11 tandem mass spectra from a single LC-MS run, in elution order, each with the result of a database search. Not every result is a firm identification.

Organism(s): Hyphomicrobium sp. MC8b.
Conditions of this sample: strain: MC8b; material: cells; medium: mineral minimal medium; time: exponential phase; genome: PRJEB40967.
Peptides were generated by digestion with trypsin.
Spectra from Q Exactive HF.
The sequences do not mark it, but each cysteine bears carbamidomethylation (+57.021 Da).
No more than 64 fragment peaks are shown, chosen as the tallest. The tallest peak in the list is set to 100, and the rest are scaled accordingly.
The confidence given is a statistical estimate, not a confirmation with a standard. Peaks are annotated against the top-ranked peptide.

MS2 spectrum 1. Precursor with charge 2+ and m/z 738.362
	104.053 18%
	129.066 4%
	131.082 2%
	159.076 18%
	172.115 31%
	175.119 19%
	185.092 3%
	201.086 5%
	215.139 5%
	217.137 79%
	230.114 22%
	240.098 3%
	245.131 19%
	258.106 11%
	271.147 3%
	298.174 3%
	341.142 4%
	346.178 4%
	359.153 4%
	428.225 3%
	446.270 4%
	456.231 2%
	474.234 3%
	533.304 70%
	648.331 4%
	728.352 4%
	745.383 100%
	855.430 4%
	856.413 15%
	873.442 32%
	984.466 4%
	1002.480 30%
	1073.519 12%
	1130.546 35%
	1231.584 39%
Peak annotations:
| m/z | ion |
|---|---|
| 446.270 | y4 |
| 533.304 | y5 +S |
| 648.331 | y6 +D |
| 745.383 | y7 +P |
| 873.442 | y8 +Q |
| 1002.480 | y9 +E |
| 1073.519 | y10 +A |
| 1130.546 | y11 +G |
| 1231.584 | y12 +T |
| 245.131 | b2 +ML |
| 346.178 | b3 +T |
| 474.234 | b5 +GA |
| 728.352 | y7-NH3 |
| 855.430 | y8-H2O |
| 856.413 | y8-NH3 |
| 428.225 | y8-H2O^2 |
| 984.466 | y9-H2O |
| 456.231 | b5-H2O |
| 217.137 | a2 |
| 129.066 | internal-GA |
| 131.082 | internal-TG-CO |
| 159.076 | internal-TG |
| 201.086 | internal-AE |
| 215.139 | internal-LT |
| 230.114 | internal-TGA |
| 240.098 | internal-EQ-H2O |
| 258.106 | internal-EQ |
| 341.142 | internal-QPD |
| 359.153 | internal-TGAE |
| 104.053 | M immonium |
Ranked matches:
1. MLTGAEQPDSGSIR(me) (speculative, 35%)
2. MLTGAEQPD(me)SGSIR (speculative, 10%)

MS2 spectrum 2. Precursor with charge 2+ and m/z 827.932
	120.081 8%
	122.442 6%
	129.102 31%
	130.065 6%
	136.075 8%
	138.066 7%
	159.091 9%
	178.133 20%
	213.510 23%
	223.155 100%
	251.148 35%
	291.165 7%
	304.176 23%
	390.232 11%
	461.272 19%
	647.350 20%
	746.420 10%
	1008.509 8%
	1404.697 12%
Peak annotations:
| m/z | ion |
|---|---|
| 291.165 | y3 +GSK |
| 390.232 | y4 +V |
| 461.272 | y5 +A |
| 647.350 | y6 +W |
| 746.420 | y7 +V |
| 1404.697 | y15 |
| 251.148 | b2 +HI |
| 1008.509 | b11 |
| 129.102 | y1-H2O |
| 304.176 | b3-H2O |
| 223.155 | a2 |
| 159.091 | W immonium |
Ranked matches:
1. HIAGSDASGIVWAVGSK (good, 90%)
Share of listed intensity explained: 79%

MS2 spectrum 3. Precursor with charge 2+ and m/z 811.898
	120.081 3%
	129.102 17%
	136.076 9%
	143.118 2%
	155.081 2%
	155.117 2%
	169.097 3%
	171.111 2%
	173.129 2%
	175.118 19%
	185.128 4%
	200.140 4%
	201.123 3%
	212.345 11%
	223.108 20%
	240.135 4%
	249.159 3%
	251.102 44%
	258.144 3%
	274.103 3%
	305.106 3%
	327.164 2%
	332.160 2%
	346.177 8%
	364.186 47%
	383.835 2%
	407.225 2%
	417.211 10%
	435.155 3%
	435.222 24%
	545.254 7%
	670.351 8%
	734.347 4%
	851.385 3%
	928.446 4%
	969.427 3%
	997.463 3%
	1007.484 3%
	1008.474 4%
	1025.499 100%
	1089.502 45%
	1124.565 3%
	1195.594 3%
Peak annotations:
| m/z | ion |
|---|---|
| 175.118 | y1 +R |
| 734.347 | y6 |
| 1089.502 | y10 |
| 545.254 | y10^2 |
| 251.102 | b2 +SY |
| 364.186 | b3 +L |
| 435.222 | b4 +A |
| 928.446 | y9-CH4SO |
| 1025.499 | y10-CH4SO |
| 1124.565 | y11-CH4SO |
| 346.177 | b3-H2O |
| 417.211 | b4-H2O |
| 670.351 | b7-H2O |
| 223.108 | a2 |
| 407.225 | a4 |
| 143.118 | internal-AV-CO |
| 155.081 | internal-PG |
| 171.111 | internal-AV |
| 185.128 | internal-LA |
| 136.076 | Y immonium |
Ranked matches:
1. SYLAVPGSNPSM(ox)IDR (fair, 70%)
2. SYLAVPGSNP(ox)SMIDR (speculative, 5%)

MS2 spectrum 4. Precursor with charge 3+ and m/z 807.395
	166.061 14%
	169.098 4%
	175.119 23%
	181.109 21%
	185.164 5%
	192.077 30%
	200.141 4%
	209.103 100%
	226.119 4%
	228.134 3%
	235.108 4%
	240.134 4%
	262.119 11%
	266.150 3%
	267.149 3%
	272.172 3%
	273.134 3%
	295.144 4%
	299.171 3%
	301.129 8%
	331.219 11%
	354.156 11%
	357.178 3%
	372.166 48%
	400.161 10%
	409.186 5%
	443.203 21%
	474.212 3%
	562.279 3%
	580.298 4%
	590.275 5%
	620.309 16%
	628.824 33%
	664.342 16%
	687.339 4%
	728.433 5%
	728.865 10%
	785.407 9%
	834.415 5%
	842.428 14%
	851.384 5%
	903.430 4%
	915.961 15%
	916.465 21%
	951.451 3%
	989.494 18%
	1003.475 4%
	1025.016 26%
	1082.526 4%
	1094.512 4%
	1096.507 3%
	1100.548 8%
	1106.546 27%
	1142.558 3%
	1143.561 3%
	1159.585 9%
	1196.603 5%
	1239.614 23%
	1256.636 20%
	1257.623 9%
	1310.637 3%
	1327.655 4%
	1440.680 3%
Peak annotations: none made
Ranked matches: no reliable match

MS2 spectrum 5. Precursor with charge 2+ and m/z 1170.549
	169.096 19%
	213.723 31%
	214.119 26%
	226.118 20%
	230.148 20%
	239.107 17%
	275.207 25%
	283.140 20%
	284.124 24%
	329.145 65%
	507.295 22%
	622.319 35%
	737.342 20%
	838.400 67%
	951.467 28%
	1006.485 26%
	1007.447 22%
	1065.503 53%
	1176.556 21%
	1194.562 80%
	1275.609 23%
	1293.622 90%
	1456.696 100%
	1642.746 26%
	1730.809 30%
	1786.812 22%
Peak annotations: none made
Ranked matches: no reliable match

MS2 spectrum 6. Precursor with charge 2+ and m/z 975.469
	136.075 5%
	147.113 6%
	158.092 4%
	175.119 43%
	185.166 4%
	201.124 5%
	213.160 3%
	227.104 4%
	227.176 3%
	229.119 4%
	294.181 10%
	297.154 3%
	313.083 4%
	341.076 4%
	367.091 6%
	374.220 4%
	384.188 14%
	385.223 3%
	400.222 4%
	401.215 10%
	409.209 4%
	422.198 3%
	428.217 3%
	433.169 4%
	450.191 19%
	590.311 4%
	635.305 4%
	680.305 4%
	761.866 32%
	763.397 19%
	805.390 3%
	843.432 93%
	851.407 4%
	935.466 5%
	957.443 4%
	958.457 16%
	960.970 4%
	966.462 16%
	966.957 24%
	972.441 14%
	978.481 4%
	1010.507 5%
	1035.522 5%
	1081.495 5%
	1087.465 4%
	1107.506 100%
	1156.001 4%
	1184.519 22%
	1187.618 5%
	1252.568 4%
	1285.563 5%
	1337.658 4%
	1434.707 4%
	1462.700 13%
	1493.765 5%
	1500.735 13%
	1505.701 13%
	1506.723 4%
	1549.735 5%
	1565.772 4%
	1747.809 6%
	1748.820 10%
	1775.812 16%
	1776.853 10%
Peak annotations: none made
Ranked matches: no reliable match

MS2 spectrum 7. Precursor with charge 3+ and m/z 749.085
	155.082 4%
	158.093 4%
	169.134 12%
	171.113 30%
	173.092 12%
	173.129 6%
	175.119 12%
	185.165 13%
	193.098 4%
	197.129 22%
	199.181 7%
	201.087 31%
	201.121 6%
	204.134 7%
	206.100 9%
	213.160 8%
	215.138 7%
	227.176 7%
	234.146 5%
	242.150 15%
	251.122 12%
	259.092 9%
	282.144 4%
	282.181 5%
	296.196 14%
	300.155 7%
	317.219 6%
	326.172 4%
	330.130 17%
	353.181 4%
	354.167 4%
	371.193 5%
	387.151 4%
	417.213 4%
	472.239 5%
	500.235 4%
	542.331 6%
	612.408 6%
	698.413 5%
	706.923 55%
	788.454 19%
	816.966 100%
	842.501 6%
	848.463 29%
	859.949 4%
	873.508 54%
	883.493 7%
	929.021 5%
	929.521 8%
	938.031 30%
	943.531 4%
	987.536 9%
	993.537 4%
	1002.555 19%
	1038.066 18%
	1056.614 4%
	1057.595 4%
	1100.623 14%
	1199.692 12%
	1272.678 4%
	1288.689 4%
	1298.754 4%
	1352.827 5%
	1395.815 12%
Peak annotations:
| m/z | ion |
|---|---|
| 175.119 | y1 +R |
| 848.463 | y8 |
| 706.923 | y13^2 |
| 788.454 | y14^2 +Y |
| 816.966 | y15^2 +G |
| 873.508 | y16^2 +I |
| 938.031 | y17^2 +T(fo) |
| 1002.555 | y18^2 +E |
| 1038.066 | y19^2 +A |
| 171.113 | b2 +AV |
| 242.150 | b3 +A |
| 371.193 | b4 +E |
| 500.235 | b5 +T(fo) |
| 158.093 | y1-NH3 |
| 987.536 | y9-NH3 |
| 1100.623 | y10-NH3 |
| 1199.692 | y11-NH3 |
| 1298.754 | y12-NH3 |
| 1395.815 | y13-NH3 |
| 698.413 | y13-NH3^2 |
| 929.021 | y17-H2O^2 |
| 929.521 | y17-NH3^2 |
| 993.537 | y18-H2O^2 |
| 353.181 | b4-H2O |
| 472.239 | a5 |
| 169.134 | internal-PV-CO |
| 173.092 | internal-AE-CO |
| 185.165 | internal-VI-CO |
| 197.129 | internal-PV |
| 201.087 | internal-AE |
| 213.160 | internal-VI |
| 259.092 | internal-ET(fo) |
| 282.144 | internal-VAE-H2O |
| 296.196 | internal-PVV |
| 300.155 | internal-VAE |
| 330.130 | internal-AET(fo) |
| 417.213 | internal-GYPV |
Ranked matches:
1. AVAET(fo)IGYPVVIRPSYVLGGR (tentative, 40%)

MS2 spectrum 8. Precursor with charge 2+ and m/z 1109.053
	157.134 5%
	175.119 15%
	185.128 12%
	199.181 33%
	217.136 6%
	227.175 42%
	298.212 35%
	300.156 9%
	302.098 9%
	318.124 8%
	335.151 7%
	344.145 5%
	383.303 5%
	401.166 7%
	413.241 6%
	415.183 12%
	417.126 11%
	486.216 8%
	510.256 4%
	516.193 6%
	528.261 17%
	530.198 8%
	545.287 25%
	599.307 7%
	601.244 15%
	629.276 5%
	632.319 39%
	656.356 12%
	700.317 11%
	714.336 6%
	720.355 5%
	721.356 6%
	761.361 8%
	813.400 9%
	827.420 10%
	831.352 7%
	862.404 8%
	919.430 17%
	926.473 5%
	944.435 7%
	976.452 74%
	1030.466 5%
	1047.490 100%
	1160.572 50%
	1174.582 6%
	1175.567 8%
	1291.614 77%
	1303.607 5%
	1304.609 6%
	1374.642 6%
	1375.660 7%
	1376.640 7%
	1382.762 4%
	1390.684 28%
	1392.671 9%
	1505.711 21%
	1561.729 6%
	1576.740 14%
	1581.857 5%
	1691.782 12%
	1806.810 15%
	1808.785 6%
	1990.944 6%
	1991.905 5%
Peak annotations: none made
Ranked matches: no peptide assigned

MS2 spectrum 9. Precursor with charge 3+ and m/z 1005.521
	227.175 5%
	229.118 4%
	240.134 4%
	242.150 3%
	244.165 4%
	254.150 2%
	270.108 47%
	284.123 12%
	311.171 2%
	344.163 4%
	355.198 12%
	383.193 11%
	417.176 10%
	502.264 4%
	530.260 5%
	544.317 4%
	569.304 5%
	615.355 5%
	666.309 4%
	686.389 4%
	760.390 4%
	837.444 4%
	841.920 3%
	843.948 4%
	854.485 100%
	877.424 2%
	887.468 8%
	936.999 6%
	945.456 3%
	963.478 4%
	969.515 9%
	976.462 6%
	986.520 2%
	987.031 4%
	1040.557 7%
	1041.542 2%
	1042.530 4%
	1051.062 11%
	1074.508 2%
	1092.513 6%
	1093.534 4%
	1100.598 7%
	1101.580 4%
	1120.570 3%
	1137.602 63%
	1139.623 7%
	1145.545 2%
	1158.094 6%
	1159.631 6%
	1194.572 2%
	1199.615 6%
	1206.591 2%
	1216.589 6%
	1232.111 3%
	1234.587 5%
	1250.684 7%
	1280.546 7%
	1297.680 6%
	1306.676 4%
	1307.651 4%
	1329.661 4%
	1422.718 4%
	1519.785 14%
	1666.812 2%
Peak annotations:
| m/z | ion |
|---|---|
| 1100.598 | y10 |
| 843.948 | y16^2 |
| 887.468 | y17^2 +S |
| 936.999 | y18^2 +V |
| 986.520 | y19^2 +V |
| 1051.062 | y20^2 +E |
| 1158.094 | y22^2 +DV |
| 1329.661 | y25^2 +PVM(ox) |
| 227.175 | b2 +IL |
| 1042.530 | b9 |
| 1139.623 | y11-H2O |
| 1297.680 | y25-CH4SO^2 |
Ranked matches:
1. ILEPVM(ox)DVEVVSPGEFVGGIIGDINSRR picked at isotope +1 (fair, 80%)
2. ILEP(ox)VMDVEVVSPGEFVGGIIGDINSRR picked at isotope +1 (speculative, 5%)

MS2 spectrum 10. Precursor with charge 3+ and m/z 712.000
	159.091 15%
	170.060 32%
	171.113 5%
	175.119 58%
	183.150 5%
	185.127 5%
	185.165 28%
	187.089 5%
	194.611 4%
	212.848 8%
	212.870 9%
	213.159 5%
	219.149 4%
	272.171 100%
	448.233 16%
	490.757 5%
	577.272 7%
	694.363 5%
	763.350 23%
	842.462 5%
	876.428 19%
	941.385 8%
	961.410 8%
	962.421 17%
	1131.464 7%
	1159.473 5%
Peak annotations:
| m/z | ion |
|---|---|
| 175.119 | y1 +R |
| 448.233 | y4 +AMA |
| 577.272 | y5 +E |
| 763.350 | y6 +W |
| 876.428 | y7 +L |
| 961.410 | y16^2 |
| 213.159 | b2 +VL |
| 941.385 | b8 |
| 1159.473 | b10 +FA |
| 185.165 | a2 |
| 171.113 | internal-AV |
| 159.091 | W immonium |
Ranked matches:
1. VLMCETGQFAVLWEAMAR, carrying a sodium ion in place of a proton (+21.982 Da) at an undetermined site (tentative, 40%)

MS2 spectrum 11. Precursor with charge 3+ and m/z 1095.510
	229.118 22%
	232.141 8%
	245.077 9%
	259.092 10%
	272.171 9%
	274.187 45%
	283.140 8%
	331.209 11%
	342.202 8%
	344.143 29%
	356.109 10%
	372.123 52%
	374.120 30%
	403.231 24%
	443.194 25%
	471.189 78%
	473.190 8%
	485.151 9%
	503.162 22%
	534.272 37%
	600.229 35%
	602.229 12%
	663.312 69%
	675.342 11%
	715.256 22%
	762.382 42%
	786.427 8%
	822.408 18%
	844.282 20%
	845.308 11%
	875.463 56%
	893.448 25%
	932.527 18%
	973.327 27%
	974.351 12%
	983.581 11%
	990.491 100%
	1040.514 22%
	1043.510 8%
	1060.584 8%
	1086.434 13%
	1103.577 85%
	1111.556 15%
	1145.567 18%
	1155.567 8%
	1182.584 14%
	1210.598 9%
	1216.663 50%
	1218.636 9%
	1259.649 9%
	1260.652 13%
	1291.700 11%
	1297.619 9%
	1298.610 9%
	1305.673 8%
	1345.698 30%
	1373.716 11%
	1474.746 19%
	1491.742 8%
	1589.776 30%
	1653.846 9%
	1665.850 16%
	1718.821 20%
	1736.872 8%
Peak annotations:
| m/z | ion |
|---|---|
| 232.141 | y2 +GR |
| 331.209 | y3 +V |
| 675.342 | y6 +TQD |
| 822.408 | y7 +F |
| 893.448 | y8 +A |
| 1040.514 | y9 +F |
| 1111.556 | y10 +A |
| 1182.584 | y11 +A |
| 1297.619 | y12 +D |
Ranked matches:
1. GVGGIFYDYLTPSDAEGGWDAAFAFTQDVGR picked at isotope +2 (good, 90%)
Share of listed intensity explained: 9%